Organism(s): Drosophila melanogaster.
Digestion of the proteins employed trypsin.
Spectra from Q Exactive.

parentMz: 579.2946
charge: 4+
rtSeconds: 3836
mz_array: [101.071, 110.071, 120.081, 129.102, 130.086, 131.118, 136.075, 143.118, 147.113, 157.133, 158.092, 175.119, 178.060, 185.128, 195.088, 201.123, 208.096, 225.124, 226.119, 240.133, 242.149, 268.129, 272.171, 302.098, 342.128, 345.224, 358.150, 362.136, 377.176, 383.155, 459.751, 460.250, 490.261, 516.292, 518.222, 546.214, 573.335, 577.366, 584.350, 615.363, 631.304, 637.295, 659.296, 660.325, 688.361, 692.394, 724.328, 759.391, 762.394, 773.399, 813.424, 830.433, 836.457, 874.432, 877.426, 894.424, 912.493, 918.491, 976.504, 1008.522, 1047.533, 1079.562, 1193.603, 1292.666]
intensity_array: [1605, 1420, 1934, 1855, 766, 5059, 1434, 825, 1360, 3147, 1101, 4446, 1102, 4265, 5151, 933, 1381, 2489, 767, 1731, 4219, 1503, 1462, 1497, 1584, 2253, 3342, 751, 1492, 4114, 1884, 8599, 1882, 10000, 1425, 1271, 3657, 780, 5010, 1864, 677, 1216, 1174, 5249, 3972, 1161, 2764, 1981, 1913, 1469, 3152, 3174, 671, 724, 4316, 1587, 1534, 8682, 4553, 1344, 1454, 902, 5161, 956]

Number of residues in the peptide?
Residue count: 21.

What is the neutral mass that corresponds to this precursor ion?
(m/z − 1.00728) × 4 = 2313.149 Da.

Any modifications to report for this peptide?
Yes. To report: oxidation on M17.

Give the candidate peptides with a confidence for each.
1. GHYPKPQSLANVQGLSM[Oxidation]LSDR	0.99

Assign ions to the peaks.
| m/z | ion |
|---|---|
| 101.07 | Imm-Q |
| 110.07 | Imm-H |
| 136.08 | Imm-Y |
| 158.09 | y1-NH3 |
| 175.12 | y1 |
| 195.09 | b2 |
| 358.15 | b3 |
| 377.18 | y3 |
| 490.26 | y4 |
| 637.30 | y5 |
| 660.33 | y6-CH4SO |
| 724.33 | y6 |
| 830.43 | b16-H2O^2 |
| 877.43 | b8-H2O |
| 894.42 | y8 |
| 1008.52 | b9 |
| 1079.56 | b10 |
| 1193.60 | b11 |
| 1292.67 | b12 |

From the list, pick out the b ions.
b2, b3, b9, b10, b11 and b12.

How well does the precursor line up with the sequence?
Error in ppm: -1.8 (calculated m/z 579.2957).

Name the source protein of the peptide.
FI06517p (CG8959-RA, C1C543), residues 46 to 66 (not unique: other genes encoding it, 2).

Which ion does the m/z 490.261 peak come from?
The ion at m/z 490.261 is y4, corresponding to the last 4 residues (LSDR), charge 1+.